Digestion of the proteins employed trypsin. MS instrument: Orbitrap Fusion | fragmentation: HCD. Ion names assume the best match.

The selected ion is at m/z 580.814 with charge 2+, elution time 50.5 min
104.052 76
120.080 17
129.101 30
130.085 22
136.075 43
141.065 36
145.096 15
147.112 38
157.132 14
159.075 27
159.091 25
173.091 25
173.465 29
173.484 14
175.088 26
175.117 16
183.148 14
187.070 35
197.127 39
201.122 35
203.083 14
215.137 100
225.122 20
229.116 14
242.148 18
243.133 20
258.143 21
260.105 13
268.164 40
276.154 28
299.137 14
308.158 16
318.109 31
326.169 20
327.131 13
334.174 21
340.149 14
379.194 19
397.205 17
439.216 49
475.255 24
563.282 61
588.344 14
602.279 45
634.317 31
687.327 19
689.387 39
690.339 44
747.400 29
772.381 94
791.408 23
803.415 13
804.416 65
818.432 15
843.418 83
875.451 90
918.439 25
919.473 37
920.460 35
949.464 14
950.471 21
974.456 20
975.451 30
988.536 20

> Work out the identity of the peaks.
y1 175.117, y4 475.255, y5 588.344, y6 689.387, y7 804.416, y8 875.451, y9 988.536, b2 173.091, b3-18 268.164, a2 145.096

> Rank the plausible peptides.
#1 ATIADTITQAR (prob. 90%)
Looks chimeric with: EITALAPSTMK, charge 2, m/z 581.31; its peaks: y1 147.112, b2 243.133, y5 563.282, y6 634.317, y7 747.400, y8 818.432